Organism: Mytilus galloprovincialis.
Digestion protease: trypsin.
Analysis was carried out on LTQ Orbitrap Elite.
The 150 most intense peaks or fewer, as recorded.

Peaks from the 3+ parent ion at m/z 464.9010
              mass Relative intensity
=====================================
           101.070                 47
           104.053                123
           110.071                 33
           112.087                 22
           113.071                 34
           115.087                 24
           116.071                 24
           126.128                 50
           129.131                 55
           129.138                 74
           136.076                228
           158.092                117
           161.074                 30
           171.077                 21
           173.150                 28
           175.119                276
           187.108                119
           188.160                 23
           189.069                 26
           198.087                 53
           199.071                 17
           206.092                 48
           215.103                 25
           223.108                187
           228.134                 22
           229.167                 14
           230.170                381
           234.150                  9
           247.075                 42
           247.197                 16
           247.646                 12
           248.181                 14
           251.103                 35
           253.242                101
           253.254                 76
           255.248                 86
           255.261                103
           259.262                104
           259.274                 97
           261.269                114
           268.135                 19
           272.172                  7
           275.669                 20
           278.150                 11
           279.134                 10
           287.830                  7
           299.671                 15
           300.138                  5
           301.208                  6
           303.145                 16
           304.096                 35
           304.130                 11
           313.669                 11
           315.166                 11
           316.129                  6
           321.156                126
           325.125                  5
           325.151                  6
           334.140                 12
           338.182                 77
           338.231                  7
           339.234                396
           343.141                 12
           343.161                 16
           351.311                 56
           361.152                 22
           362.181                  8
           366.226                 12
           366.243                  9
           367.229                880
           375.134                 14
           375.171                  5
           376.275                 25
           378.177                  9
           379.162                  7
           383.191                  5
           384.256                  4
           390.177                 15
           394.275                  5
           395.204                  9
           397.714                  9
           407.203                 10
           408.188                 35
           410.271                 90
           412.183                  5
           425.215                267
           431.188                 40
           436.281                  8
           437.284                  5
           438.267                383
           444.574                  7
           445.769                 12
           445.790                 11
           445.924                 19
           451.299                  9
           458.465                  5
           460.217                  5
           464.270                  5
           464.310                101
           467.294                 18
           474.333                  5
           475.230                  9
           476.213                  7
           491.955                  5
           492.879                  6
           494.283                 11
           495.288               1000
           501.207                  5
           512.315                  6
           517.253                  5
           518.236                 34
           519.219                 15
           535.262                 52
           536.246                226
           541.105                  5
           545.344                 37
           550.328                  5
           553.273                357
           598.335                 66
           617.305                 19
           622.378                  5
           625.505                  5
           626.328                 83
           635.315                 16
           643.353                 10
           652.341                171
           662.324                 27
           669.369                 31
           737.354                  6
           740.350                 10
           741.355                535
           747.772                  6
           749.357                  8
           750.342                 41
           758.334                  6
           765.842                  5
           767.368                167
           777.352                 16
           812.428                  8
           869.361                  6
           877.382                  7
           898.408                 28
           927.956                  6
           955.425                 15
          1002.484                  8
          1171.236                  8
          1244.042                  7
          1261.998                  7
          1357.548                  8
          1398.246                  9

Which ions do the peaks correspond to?
175.119 (y1 +R), 338.182 (y2 +Y), 425.215 (y3 +S), 553.273 (y4 +Q), 652.341 (y5 +V), 767.368 (y6 +D), 898.408 (y7 +M), 955.425 (y8 +G), 367.229 (b1 +(+229.16)-H), 438.267 (b2 +A), 495.288 (b3 +G), 626.328 (b4 +M), 313.669 (b4^2), 741.355 (b5 +D), 158.092 (y1-NH3), 321.156 (y2-NH3), 407.203 (y3-H2O), 408.188 (y3-NH3), 535.262 (y4-H2O), 536.246 (y4-NH3), 268.135 (y4-H2O^2), 635.315 (y5-NH3), 749.357 (y6-H2O), 750.342 (y6-NH3), 339.234 (a1), 410.271 (a2), 467.294 (a3), 598.335 (a4), 161.074 (internal-GM-CO), 187.108 (internal-DV-CO), 189.069 (internal-GM), 215.103 (internal-DV), 223.108 (internal-SY-CO), 228.134 (internal-VQ), 247.075 (internal-MD), 251.103 (internal-SY), 304.096 (internal-GMD), 315.166 (internal-VQS), 343.161 (internal-DVQ), 361.152 (internal-QSY-H2O), 375.134 (internal-AGMD), 379.162 (internal-QSY), 101.070 (Q immonium), 104.053 (M immonium), 110.071 (H immonium), 112.087 (R-NH3 immonium), 136.076 (Y immonium), 230.170 (whole tag), 126.128 (reporter ion), 129.131 (reporter ion), 129.138 (reporter ion)

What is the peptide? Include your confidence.
  (+229.16)-HAGMDVQSYR, confident, 99%

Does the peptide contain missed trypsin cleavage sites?
None.

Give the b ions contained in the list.
b1, b2, b3, b4 and b5.

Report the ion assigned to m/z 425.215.
At m/z 425.215: y3, corresponding to the last 3 residues (SYR), charge 1+.